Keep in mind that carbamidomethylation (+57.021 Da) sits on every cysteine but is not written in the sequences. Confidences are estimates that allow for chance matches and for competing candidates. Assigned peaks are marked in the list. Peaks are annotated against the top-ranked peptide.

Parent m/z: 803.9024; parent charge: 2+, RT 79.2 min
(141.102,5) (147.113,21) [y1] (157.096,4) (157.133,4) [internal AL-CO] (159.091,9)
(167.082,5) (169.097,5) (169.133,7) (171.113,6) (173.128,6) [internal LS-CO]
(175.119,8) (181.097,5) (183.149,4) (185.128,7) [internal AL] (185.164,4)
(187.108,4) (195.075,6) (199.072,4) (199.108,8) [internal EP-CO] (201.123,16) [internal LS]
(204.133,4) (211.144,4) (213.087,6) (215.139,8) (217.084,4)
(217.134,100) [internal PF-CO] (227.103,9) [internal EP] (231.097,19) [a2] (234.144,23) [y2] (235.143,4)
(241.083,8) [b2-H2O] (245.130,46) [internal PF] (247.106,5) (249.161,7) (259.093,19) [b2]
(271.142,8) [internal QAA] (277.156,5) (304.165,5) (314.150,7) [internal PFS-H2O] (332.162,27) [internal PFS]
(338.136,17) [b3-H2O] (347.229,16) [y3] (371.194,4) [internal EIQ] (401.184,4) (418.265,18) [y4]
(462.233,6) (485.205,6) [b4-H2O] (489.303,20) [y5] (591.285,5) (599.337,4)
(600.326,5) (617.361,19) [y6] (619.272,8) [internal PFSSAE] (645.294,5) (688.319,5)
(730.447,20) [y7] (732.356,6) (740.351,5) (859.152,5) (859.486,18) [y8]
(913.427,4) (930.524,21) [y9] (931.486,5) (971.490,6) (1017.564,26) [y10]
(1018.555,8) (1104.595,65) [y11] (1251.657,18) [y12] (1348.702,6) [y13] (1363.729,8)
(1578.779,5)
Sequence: EEPFSSAEIQAALSK
Match confidence: firm, 99%
Modified residues: none
Elemental formula: C70H111N17O26
Theoretical neutral mass: 1605.7886 Da
Precursor mass error: +1.0 ppm
Share of listed intensity explained: 74%
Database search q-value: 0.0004
Order not fixed by the main ion series: none

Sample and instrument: This one is from Equus caballus. Protease for the digest: trypsin. Ions fragmented via HCD.